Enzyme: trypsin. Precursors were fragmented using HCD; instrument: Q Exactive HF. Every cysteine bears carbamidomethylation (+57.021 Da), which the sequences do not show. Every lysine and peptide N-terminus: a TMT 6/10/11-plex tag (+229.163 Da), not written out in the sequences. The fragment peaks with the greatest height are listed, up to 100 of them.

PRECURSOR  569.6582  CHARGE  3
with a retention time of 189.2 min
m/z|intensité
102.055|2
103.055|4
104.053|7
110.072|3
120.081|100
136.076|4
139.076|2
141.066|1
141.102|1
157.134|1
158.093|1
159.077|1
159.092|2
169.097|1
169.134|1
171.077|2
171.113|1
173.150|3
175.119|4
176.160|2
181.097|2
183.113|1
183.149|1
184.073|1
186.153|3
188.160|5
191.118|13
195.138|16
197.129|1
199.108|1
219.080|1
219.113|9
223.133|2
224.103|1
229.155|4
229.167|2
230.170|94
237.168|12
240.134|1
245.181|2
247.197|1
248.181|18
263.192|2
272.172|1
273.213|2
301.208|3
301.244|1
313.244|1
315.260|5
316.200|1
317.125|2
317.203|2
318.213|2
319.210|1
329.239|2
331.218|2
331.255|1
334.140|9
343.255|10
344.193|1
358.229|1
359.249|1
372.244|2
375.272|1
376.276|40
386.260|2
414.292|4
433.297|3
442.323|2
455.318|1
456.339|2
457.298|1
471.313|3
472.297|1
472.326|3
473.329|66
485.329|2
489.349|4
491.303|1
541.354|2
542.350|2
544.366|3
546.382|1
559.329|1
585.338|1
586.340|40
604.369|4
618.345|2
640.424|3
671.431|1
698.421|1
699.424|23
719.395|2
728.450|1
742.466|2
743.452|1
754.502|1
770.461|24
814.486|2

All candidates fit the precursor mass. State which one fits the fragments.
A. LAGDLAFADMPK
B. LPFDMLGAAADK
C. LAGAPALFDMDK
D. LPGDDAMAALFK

Choice A (LAGDLAFADMPK). Matched b and y ions: 11 for A, 3 for B, 6 for C and 2 for D.

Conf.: confident
Peaks accounted for: imm. M (104.053) | imm. F (120.081) | AF-CO internal (191.118) | AF internal (219.113) | intact tag (230.170) | y2²⁺ (237.168) | a1 (315.260) | FAD internal (334.140) | b1 (343.255) | y1-NH3 (359.249) | y1 (376.276) | b2 (414.292) | y2-H2O (455.318) | b3 (471.313) | y2 (473.329) | b4 (586.340) | y3 (604.369) | a5 (671.431) | b5 (699.424) | y4 (719.395) | a6 (742.466) | b6 (770.461)